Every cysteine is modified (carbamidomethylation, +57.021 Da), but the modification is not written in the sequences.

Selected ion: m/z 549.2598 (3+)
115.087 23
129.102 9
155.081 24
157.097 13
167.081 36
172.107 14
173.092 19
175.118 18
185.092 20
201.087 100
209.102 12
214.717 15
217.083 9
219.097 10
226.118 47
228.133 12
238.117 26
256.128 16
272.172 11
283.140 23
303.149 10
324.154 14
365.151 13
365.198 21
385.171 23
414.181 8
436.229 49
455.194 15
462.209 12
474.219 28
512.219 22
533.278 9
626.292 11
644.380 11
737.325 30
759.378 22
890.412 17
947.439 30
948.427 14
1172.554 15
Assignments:
201.087 y2-H2O
219.097 y2
228.133 b2
238.117 int PSA-H2O
256.128 int PSA
283.140 int GPQ
324.154 int PPE
365.198 b3
385.171 int PSAE
414.181 int MGPQ
436.229 b4
455.194 int PPEM
474.219 y5
512.219 int PPEMG
533.278 b5
626.292 b12-H2O++
759.378 b7
890.412 b8
947.439 b9
1172.554 b11
Top candidate: VQHAPPEMGPQPSAEA (prob. 0.99)
Modifications: none
Chemical formula: C70H108N20O24S
Calculated mass: 1644.7566 Da
Mass error: +0.6 ppm
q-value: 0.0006
Organism: Mus musculus
Observed mass: 1644.758 Da
Peptide ends: one end was not made by the enzyme
Residues the ladder does not order: V1-Q2, P6-E7, P10-Q11, P12-A14, E15-A16

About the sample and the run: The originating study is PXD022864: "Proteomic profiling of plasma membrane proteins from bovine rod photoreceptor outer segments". Species in the dataset: Bos taurus and Mus musculus. The proteins were cleaved with trypsin. Fragmentation was carried out by HCD, with Q Exactive HF as the instrument.